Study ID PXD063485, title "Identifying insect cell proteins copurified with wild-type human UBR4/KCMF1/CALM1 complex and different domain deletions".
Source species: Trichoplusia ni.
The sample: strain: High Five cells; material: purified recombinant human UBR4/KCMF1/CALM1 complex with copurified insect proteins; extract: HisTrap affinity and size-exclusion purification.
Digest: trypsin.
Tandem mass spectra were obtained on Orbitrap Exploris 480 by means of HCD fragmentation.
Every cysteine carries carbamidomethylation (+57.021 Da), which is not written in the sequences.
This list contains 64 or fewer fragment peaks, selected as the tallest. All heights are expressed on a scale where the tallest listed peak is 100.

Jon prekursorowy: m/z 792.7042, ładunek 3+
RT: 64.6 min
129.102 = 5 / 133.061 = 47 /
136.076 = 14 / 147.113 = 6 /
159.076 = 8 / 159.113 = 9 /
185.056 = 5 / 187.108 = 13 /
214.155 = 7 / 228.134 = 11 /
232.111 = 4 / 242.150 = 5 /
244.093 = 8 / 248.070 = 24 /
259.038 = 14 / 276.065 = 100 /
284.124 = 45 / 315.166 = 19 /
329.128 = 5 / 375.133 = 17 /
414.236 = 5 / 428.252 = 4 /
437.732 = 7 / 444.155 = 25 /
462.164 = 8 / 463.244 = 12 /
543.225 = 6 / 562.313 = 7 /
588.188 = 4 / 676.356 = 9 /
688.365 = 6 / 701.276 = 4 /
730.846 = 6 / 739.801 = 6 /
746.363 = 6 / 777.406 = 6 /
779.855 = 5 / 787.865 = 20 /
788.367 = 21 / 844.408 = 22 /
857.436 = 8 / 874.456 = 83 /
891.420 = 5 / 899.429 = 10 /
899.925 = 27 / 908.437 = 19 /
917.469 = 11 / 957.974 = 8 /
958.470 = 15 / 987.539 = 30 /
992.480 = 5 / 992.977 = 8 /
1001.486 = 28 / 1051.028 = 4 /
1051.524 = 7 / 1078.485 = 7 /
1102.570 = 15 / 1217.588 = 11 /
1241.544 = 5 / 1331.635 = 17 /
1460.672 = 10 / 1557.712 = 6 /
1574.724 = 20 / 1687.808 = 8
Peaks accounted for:
* 147.113 = y1
* 463.244 = y3
* 562.313 = y4
* 676.356 = y5
* 777.406 = y6
* 874.456 = y7
* 437.732 = y7++
* 987.539 = y8
* 1102.570 = y9
* 1217.588 = y10
* 1331.635 = y11
* 1460.672 = y12
* 730.846 = y12++
* 1574.724 = y13
* 787.865 = y13++
* 1687.808 = y14
* 844.408 = y14++
* 908.437 = y15++
* 957.974 = y16++
* 1001.486 = y17++
* 1051.028 = y18++
* 276.065 = b2
* 375.133 = b3
* 462.164 = b4
* 129.102 = y1-H2O
* 857.436 = y7-NH3
* 899.429 = y15-H2O++
* 899.925 = y15-NH3++
* 992.480 = y17-H2O++
* 992.977 = y17-NH3++
* 444.155 = b4-H2O
* 543.225 = b5-H2O
* 248.070 = a2
* 159.113 = int(VS-CO)
* 187.108 = int(VS)
* 214.155 = int(QI-CO)
* 228.134 = int(VQ)
* 242.150 = int(QI)
* 244.093 = int(NE)
* 315.166 = int(SVQ)
* 414.236 = int(VSVQ)
* 428.252 = int(SVQI)
* 788.367 = y13++ M+1
* 958.470 = y16++ M+1
* 1051.524 = y18++ M+1
Hits: {"DCVSVQINENDDLPTNVCRK": 0.99}
Precursor error: +2.6 ppm | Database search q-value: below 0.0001 | Protein: Zinc finger protein Xfin-like (LOC113504581, A0A7E5WRG6) | Position in protein: 42-61 | Protein's organism: Trichoplusia ni